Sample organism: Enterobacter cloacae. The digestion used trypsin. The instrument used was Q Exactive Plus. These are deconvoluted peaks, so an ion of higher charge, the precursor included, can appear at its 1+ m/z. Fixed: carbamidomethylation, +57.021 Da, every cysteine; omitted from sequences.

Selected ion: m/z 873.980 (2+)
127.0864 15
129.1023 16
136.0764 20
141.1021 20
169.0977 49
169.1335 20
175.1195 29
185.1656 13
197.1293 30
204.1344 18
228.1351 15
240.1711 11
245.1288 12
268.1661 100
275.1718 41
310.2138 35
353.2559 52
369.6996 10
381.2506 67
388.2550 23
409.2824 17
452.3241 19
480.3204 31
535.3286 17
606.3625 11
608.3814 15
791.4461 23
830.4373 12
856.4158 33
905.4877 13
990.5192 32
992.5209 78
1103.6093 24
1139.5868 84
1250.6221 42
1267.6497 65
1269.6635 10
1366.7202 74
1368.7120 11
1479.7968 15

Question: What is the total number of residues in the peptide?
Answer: 18 residues.

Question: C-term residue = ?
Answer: It is lysine (K).

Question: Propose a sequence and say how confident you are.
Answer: APVIVQFSNGGAAFIAGK
Conf.: very strong, 99%
Could also be: n/a

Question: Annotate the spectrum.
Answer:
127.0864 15 ?
129.1023 16 y(1)-H2O
136.0764 20 ?
141.1021 20 a(2)
169.0977 49 b(2)
169.1335 20 int(PV-CO)
175.1195 29 ?
185.1656 13 ?
197.1293 30 int(PV)
204.1344 18 y(2)
228.1351 15 int(VQ)
240.1711 11 a(3)
245.1288 12 ?
268.1661 100 b(3)
275.1718 41 y(3)
310.2138 35 int(PVI)
353.2559 52 a(4)
369.6996 10 ?
381.2506 67 b(4)
388.2550 23 y(4)
409.2824 17 int(PVIV)
452.3241 19 a(5)
480.3204 31 b(5)
535.3286 17 y(5)
606.3625 11 y(6)
608.3814 15 b(6)
791.4461 23 y(9)
830.4373 12 ?
856.4158 33 ?
905.4877 13 y(10)
990.5192 32 ?
992.5209 78 y(11)
1103.6093 24 ?
1139.5868 84 y(12)
1250.6221 42 y(13)-NH3
1267.6497 65 y(13)
1269.6635 10 ?
1366.7202 74 y(14)
1368.7120 11 ?
1479.7968 15 y(15)

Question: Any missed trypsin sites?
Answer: None present.